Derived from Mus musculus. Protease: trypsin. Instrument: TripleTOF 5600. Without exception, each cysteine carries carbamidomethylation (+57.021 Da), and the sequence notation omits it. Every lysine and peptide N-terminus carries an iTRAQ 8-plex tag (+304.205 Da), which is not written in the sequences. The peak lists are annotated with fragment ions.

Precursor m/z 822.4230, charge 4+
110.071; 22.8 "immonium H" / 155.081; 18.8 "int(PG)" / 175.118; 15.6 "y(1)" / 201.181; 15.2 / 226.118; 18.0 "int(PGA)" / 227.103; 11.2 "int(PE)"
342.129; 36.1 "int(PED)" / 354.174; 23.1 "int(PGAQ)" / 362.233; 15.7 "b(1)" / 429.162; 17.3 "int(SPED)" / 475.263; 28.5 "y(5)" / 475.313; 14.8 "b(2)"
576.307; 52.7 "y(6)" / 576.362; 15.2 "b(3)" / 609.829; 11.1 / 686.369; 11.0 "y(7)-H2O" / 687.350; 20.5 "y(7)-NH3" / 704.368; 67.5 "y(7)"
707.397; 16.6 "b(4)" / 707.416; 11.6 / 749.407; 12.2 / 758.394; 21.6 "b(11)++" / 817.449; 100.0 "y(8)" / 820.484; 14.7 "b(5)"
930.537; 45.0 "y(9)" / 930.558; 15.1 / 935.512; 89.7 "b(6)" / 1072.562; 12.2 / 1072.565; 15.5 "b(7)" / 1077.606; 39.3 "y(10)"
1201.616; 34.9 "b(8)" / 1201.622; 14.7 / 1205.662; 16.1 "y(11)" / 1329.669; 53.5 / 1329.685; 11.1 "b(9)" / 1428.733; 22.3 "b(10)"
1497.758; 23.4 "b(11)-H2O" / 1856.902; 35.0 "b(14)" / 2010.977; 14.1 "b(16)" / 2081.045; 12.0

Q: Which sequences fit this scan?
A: GLTMLDHEQVSPEDPGAQFLIQTGSVGR
Confidence: high
Next best: none found

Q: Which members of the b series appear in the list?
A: b1, b2, b3, b4, b5, b6, b7, b8, b9, b10, b11, b14 and b16.